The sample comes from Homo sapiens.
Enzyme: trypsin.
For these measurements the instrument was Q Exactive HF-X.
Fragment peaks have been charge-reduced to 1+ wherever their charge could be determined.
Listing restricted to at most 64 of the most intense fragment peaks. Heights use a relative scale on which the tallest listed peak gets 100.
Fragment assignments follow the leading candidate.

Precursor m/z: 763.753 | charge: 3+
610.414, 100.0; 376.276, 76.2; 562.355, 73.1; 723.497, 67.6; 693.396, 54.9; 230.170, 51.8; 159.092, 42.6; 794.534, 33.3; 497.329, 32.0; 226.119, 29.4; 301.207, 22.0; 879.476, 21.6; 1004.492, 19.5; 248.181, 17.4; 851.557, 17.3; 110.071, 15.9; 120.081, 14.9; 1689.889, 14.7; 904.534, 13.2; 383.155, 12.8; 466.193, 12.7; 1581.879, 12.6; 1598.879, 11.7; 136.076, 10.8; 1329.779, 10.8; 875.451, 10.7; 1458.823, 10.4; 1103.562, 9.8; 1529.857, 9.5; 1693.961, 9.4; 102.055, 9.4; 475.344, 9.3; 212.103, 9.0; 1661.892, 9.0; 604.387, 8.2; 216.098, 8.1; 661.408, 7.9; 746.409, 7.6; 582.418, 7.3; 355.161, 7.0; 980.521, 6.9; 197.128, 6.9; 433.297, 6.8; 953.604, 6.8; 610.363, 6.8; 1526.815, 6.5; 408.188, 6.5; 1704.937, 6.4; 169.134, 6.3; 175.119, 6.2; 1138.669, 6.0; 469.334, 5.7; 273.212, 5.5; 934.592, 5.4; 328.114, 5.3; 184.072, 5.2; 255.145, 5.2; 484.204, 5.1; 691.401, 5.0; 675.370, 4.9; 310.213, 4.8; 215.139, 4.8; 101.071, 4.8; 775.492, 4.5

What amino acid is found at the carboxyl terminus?
K (lysine).

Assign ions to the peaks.
y1 376.28; y2 562.36; y3 693.40; y4 879.48; y5 980.52; b1 301.21; b3 497.33; b4 610.41; b5 723.50; b6 794.53; b7 851.56; b10 1138.67; b8-H2O 934.59; a1 273.21; a3 469.33; a4 582.42; int. PV-CO 169.13; int. PV 197.13; int. NT 216.10; int. PVL 310.21; imm(W) 159.09; whole tag 230.17

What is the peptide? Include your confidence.
  [TMT6plex]-APVLLAGTADGNTWMWK[TMT6plex], 0.99

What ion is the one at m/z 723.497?
At m/z 723.497 the ion is b5, which denotes the first 5 residues (APVLL), charge 1+.

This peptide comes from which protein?
Angio-associated migratory cell protein (AAMP, Q13685), residues 186 to 202.